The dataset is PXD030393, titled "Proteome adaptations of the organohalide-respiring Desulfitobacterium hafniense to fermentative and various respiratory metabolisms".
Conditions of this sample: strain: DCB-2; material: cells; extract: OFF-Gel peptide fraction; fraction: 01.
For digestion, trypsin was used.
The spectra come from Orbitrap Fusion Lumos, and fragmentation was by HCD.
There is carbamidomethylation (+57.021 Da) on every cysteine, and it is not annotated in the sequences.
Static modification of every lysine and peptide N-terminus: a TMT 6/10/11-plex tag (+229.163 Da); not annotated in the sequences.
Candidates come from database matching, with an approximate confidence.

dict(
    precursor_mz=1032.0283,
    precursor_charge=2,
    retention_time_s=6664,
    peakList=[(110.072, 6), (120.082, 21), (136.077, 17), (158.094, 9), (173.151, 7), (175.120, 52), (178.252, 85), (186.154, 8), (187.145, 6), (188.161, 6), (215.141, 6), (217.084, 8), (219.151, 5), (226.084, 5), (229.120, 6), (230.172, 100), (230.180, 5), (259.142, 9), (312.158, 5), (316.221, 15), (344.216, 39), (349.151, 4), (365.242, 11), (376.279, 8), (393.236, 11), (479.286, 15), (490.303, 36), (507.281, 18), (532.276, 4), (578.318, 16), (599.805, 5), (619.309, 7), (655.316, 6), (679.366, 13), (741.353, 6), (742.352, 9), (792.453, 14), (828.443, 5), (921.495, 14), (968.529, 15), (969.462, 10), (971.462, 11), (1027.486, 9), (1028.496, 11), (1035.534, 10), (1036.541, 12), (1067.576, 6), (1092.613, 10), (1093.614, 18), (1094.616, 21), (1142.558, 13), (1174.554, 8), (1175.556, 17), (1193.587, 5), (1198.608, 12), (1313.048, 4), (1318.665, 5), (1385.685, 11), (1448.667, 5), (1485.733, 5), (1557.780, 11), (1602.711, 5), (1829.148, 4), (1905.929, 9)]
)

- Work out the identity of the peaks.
  175.12 [y1 +R]; 532.28 [y4 +EVE]; 619.31 [y5 +S]; 1142.56 [y9]; 1485.73 [y12 +TLE]; 344.22 [b1 +N]; 507.28 [b2 +Y]; 578.32 [b3 +A]; 679.37 [b4 +T]; 792.45 [b5 +L]; 921.50 [b6 +E]; 1035.53 [b7 +N]; 1198.61 [b8 +Y]; 158.09 [y1-NH3]; 316.22 [a1]; 479.29 [a2]; 120.08 [imm(F)]; 136.08 [imm(Y)]; 230.17 [cleaved tag]; 1036.54 [b7 M+1]

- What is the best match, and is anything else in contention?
  * NYATLENYFVSEVER | 0.99

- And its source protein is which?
  ABC transporter related (Dhaf_2922, B8FYM2), residues 223 to 237.

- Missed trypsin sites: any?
  No site was missed.

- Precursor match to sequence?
  The calculated m/z equals 1032.0178; accordingly, the error equals +10.2 ppm.

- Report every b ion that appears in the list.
  b1, b2, b3, b4, b5, b6, b7 and b8.